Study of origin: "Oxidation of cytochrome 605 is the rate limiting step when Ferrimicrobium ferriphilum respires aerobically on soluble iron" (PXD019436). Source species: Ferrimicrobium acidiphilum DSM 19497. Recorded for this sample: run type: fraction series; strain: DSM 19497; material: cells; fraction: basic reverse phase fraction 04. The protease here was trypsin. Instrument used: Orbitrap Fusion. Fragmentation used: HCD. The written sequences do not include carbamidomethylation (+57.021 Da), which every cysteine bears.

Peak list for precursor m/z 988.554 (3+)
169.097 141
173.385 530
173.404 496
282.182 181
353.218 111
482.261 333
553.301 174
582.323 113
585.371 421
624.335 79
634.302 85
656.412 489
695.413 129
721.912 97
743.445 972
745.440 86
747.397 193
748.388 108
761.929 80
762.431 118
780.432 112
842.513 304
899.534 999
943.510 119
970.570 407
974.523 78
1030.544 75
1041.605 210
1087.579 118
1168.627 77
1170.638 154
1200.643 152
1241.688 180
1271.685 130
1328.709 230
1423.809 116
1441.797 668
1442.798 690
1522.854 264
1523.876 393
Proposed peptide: LLLEDYPVSGLAGIPAIAEAAGVSAPTIVR
Confidence: 99%
Explained intensity: 77% | Backbone bonds with an ion: 17 of 29 | Protein match: HTH-type transcriptional regulator RpiR (rpiR, A0A0D8FVC1) | Protein positions: 27-56 | Protein's organism: Ferrimicrobium acidiphilum | Stretches of unproven order: L1-Y6, P7-V8, P15-I17, P26-R30
Fragment annotation:
169.097 141 internal PA
173.385 530 ?
173.404 496 ?
282.182 181 internal IPA
353.218 111 internal PAIA
482.261 333 internal PAIAE
553.301 174 internal PAIAEA
582.323 113 ?
585.371 421 y5
624.335 79 ?
634.302 85 ?
656.412 489 y6
695.413 129 ?
721.912 97 ?
743.445 972 y7
745.440 86 ?
747.397 193 b6
748.388 108 ?
761.929 80 y16^2+
762.431 118 y16^2+ 13C
780.432 112 ?
842.513 304 y8
899.534 999 y9
943.510 119 b8
970.570 407 y10
974.523 78 ?
1030.544 75 b9
1041.605 210 y11
1087.579 118 b10
1168.627 77 ?
1170.638 154 y12
1200.643 152 b11
1241.688 180 y13
1271.685 130 b12
1328.709 230 b13
1423.809 116 b14-H2O
1441.797 668 b14
1442.798 690 b14 13C
1522.854 264 y16
1523.876 393 ?